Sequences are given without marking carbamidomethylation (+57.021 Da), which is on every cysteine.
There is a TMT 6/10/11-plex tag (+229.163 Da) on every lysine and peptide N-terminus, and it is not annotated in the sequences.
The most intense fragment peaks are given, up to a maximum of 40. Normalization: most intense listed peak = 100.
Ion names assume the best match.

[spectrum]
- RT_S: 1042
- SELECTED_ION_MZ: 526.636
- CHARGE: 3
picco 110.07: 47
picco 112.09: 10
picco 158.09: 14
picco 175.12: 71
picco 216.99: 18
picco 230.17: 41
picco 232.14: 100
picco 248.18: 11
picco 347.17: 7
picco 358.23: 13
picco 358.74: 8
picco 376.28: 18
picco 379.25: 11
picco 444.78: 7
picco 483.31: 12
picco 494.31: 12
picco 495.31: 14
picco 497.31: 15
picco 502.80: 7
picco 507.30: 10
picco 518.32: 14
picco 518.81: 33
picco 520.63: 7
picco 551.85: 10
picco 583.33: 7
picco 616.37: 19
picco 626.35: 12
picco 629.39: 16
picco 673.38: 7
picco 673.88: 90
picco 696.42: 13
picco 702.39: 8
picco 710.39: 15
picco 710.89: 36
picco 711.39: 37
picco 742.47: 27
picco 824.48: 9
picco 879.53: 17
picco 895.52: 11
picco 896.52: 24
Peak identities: Imm-R-NH3 at 112.09, y1-NH3 at 158.09, y1 at 175.12, tag ion at 230.17, y2 at 232.14, y3 at 347.17, b2++ at 358.74, b4++ at 444.78, b5++ at 495.31, p-H2O+++ at 520.63, b6++ at 551.85, b7++ at 616.37, b8++ at 673.88, b9++ at 702.39
Rank 1: KETATLEDGR, 0.99
Modified residues: only the fixed ones | Intensity explained: 47% | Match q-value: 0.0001 | Order not shown by the fragments: K1-E2, T3-A4

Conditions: Sample origin: Rattus norvegicus. Sample conditions: material: adenohypophysis; multiplexed conditions: negative control and GnRH (gonadorelin) treated. Cleaved with trypsin. Instrument: Q Exactive HF; fragmentation: HCD.